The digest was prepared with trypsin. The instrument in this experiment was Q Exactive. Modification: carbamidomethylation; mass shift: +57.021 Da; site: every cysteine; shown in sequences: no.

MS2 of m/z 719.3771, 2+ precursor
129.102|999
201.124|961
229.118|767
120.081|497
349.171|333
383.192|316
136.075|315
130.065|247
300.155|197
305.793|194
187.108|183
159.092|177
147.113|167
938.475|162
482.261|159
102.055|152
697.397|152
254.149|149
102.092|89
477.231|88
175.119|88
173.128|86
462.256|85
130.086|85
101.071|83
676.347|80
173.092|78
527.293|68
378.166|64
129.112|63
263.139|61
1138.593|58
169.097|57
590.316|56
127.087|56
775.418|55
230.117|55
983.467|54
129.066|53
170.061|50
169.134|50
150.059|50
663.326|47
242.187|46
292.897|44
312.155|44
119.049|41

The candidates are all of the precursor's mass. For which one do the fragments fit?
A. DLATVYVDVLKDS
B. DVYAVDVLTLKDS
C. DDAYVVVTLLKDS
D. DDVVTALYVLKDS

Candidate A.

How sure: 0.99
Ions assigned: 136.075 -> imm. Y | 173.092 -> int AT | 201.124 -> a2 | 229.118 -> b2 | 242.187 -> int LK | 263.139 -> int VY | 300.155 -> b3 | 349.171 -> y3 | 378.166 -> int YVD | 383.192 -> b4-H2O | 462.256 -> y4 | 477.231 -> int VYVD | 482.261 -> b5-H2O | 663.326 -> b6 | 676.347 -> y6 | 775.418 -> y7 | 938.475 -> y8 | 1138.593 -> y10